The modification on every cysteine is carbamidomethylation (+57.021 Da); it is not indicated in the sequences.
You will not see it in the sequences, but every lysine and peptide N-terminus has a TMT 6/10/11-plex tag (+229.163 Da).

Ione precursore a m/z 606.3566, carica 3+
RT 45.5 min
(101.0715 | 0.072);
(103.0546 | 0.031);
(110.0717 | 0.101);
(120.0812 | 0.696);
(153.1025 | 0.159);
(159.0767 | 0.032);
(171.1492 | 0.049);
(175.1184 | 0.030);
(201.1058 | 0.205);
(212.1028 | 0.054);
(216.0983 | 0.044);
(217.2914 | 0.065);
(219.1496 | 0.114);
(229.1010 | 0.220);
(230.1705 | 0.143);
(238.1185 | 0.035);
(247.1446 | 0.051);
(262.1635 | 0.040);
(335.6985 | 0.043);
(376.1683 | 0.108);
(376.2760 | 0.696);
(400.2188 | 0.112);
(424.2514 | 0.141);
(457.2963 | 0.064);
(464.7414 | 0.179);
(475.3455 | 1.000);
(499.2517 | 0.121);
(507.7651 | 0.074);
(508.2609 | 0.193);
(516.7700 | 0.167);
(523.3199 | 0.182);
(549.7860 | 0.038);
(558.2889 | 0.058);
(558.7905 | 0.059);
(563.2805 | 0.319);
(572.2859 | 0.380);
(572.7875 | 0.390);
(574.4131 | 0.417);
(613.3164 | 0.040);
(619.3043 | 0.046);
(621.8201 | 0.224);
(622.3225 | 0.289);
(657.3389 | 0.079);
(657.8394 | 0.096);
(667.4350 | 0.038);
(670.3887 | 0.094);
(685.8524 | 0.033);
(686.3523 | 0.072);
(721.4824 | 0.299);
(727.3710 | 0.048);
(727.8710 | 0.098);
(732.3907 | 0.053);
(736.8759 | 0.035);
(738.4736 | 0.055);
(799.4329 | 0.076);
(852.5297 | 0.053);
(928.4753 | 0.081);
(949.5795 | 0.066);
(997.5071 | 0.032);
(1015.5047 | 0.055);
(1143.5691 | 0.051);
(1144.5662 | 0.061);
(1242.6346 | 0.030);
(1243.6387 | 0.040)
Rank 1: QVPIAPLHLSLEDR - 70%
Measured neutral mass: 1816.048 Da
Fragment matches: y1 175.1184; y5 619.3043; y6 732.3907; b2 457.2963; b4 667.4350; b5 738.4736; imm(Q) 101.0715; imm(H) 110.0717; whole tag 230.1705
Probable second peptide in the scan: GHVFEESQVAGTPMFVVK (4+, m/z 605.83): y1 376.2760; b2 424.2514; y2 475.3455; b3 523.3199; y3 574.4131; b4 670.3887; y4 721.4824; b5 799.4329; b6 928.4753; y6 949.5795; b7 1015.5047; b8 1143.5691; b9 1242.6346

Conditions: Source organism: Rattus norvegicus. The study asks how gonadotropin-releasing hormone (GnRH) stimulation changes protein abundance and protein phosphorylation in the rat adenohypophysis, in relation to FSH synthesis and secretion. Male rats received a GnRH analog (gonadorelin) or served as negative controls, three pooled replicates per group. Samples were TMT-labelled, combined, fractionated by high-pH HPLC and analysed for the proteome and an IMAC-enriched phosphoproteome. Enzymatic digestion was performed using trypsin. Fragmentation by HCD; spectra measured on Q Exactive HF.